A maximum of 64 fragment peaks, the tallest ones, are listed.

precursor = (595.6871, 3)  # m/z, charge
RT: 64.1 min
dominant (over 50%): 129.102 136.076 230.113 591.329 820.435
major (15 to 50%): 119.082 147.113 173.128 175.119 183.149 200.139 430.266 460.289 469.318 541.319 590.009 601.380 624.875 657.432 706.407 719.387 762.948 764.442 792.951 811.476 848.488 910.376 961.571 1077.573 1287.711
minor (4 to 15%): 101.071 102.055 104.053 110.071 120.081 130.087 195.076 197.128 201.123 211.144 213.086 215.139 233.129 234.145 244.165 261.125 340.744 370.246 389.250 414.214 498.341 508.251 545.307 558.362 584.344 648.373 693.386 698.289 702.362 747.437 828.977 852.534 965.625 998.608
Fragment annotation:
- y1 +R, 175.119
- y3 +TI, 389.250
- y4 +A, 460.289
- y5 +M, 591.329
- y6 +Q, 719.387
- y7 +T, 820.435
- y10 +GSI, 1077.573
- y12 +PI, 1287.711
- y16(2+), 828.977
- b4, 370.246
- b5 +K, 498.341
- b9, 852.534
- y6-NH3, 702.362
- parent-NH3(3+), 590.009
- immonium Q, 101.071
- immonium M, 104.053
Suggested sequence: KGLAKPIGSITQMATIR
How sure: 99%
Not ruled out: none close
Modified residues: none | Error: +2.9 ppm | Backbone bonds with an ion: 11 of 16 | Residues whose order the peaks leave open: G2-A4, P6-I7, G8-S9, T15-I16
Another precursor seems to contribute: TQITVYLQPK, 2+, precursor 595.84. Ions: y1 147.113, b2 230.113, y2 244.165, y5 648.373, y6 747.437, y7 848.488, y8 961.571

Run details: Protease: trypsin. Precursors were fragmented using HCD; instrument: Orbitrap Exploris 480.